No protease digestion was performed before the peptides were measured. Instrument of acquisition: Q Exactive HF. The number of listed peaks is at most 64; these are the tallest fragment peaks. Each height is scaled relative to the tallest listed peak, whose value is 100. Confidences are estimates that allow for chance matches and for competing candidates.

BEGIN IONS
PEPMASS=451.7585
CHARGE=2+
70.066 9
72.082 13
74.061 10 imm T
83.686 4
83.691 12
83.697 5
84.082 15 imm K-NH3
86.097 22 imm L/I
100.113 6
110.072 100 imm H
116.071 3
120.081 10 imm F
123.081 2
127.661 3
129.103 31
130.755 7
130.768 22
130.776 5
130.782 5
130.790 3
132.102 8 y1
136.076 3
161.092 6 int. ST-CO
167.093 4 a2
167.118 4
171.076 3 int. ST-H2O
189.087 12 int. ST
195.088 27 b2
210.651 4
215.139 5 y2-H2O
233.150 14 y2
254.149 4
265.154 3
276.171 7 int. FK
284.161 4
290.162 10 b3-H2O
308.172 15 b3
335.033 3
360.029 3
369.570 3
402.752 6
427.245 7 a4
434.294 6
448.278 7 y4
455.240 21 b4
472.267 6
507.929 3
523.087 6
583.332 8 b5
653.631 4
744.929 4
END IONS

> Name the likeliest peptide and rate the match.
HGLFKSTL (99%)

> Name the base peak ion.
At m/z 110.072: imm H, corresponding to the immonium ion of histidine.

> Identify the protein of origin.
Ubiquitin carboxyl-terminal hydrolase 11 (USP11, P51784), residues 459 to 466; the same sequence is also encoded elsewhere (other genes: 2).